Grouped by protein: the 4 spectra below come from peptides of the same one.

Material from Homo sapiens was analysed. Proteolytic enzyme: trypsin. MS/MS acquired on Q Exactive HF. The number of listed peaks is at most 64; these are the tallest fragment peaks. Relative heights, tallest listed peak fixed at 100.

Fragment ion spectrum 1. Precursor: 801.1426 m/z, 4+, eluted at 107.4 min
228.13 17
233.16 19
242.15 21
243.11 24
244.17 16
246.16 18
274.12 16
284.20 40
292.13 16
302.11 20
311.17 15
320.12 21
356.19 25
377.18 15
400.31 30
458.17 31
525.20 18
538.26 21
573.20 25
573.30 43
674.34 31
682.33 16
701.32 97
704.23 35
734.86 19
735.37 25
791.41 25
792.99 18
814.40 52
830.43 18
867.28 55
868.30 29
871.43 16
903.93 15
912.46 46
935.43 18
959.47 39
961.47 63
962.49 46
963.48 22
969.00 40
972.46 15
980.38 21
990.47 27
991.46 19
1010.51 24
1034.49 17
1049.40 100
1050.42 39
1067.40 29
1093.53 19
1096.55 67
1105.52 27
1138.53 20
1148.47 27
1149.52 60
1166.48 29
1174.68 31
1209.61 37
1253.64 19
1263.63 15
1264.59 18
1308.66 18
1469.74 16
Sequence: MPC[Carbamidomethyl]AEDYLSVVLNQLC[Carbamidomethyl]VLHEK[Formyl]TPVSDR
Confidence: 90%
Identified fragments:
int LNQ: 356.19
y3: 377.18
int PC[Carbamidomethyl]AE: 458.17
int PC[Carbamidomethyl]AED: 573.20
y5: 573.30
y6: 674.34
b6: 704.23
y12++: 734.86
y12++ M+1: 735.37
y13++: 791.41
y7: 830.43
b7: 867.28
y15-NH3++: 903.93
y15++: 912.46
y8: 959.47
y16++: 969.00
b8: 980.38
b9-H2O: 1049.40
b9: 1067.40
y9: 1096.55
b10-H2O: 1148.47
b10: 1166.48
y10: 1209.61
b21++: 1264.59

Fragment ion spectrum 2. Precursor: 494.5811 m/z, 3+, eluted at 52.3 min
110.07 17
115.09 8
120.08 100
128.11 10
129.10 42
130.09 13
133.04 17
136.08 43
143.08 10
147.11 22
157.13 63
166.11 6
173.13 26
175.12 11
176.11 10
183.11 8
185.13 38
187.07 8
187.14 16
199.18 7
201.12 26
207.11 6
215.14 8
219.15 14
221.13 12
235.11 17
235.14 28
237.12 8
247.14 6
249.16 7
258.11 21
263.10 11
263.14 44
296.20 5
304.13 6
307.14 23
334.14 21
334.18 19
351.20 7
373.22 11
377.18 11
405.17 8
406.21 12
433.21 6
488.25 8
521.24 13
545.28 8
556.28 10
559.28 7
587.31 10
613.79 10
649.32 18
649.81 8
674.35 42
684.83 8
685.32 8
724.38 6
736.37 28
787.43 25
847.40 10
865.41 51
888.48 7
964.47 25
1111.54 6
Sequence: LAADFVESKDVC[Carbamidomethyl]K
Confidence: 99%
Identified fragments:
int AA-CO: 115.09
F immonium: 120.08
y1-H2O: 129.10
y1-NH3: 130.09
C(cam) immonium: 133.04
int AA: 143.08
y1: 147.11
a2: 157.13
b2: 185.13
int AD: 187.07
int FV-CO: 219.15
int DF-CO: 235.11
int FV: 247.14
int AAD: 258.11
int DF: 263.10
y2: 307.14
int ADF: 334.14
y3: 406.21
y7++: 433.21
y4: 521.24
y9++: 556.28
y10++: 613.79
y11++: 649.32
y12++: 684.83
y6: 736.37
y7-H2O: 847.40
y7: 865.41
y8: 964.47
y9: 1111.54

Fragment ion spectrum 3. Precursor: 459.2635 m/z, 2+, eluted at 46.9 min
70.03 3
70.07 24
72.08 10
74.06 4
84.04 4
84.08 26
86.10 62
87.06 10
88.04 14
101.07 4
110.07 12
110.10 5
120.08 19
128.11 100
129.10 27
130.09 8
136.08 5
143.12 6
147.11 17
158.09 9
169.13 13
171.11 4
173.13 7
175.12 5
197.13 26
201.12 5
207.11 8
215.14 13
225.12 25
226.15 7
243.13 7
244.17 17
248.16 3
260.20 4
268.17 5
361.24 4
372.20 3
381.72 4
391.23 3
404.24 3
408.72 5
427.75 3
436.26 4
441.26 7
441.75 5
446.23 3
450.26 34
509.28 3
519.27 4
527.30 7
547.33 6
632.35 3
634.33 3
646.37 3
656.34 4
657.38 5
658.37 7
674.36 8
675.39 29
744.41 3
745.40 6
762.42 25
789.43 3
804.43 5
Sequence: [Acetyl]-LSQRFPK
Confidence: 85%
Competing matches: none of these - 15%
Identified fragments:
P immonium: 70.07
Q-NH3 immonium: 84.04
K-NH3 immonium: 84.08
L/I immonium: 86.10
Q immonium: 101.07
F immonium: 120.08
a1: 128.11
y1-H2O: 129.10
y1-NH3: 130.09
y1: 147.11
a2: 215.14
b2-H2O: 225.12
y2-H2O: 226.15
b2: 243.13
y2: 244.17
int SQR: 372.20
y6++: 381.72
y3: 391.23
p-H2O++: 450.26
b4-H2O: 509.28
int SQRF: 519.27
b4: 527.30
y4: 547.33
b5-H2O: 656.34
y5-NH3: 658.37
b5: 674.36
y5: 675.39
y6-H2O: 744.41
y6-NH3: 745.40
y6: 762.42

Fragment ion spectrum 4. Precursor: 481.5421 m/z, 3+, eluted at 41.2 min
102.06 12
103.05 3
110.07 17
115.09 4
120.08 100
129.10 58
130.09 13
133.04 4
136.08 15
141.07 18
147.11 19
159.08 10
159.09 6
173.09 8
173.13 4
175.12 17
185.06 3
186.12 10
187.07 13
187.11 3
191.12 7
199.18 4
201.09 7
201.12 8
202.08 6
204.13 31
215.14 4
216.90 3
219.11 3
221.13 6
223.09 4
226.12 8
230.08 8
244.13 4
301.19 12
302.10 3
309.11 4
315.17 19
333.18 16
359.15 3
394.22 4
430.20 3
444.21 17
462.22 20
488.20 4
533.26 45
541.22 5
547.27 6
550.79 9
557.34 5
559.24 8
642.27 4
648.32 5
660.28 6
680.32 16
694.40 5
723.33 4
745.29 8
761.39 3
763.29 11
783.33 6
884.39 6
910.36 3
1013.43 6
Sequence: ADDKETCFAEEGK
Confidence: 99%
Identified fragments:
E immonium: 102.06
F immonium: 120.08
y1-H2O: 129.10
y1-NH3: 130.09
y1: 147.11
a2: 159.08
int AE-CO: 173.09
y2-H2O: 186.12
b2: 187.07
y2-NH3: 187.11
int FA-CO: 191.12
int AE: 201.09
y2: 204.13
int FA: 219.11
int DK: 244.13
b3: 302.10
y3-H2O: 315.17
y3: 333.18
b4: 430.20
y4-H2O: 444.21
y4: 462.22
int DDKE: 488.20
y5: 533.26
b5-H2O: 541.22
b5: 559.24
b6-H2O: 642.27
b6: 660.28
y6: 680.32
b7-H2O: 745.29
b7: 763.29
y7: 783.33
y8: 884.39
b8: 910.36
y9: 1013.43

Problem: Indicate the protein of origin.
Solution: Albumin (ALB, P02768).

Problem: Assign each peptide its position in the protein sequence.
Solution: LSQRFPK (243-249), LAADFVESKDVCK (329-341), MPCAEDYLSVVLNQLCVLHEKTPVSDR (470-496), ADDKETCFAEEGK (585-597).

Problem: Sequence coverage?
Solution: Coverage by residue: 60 of 609 (10%).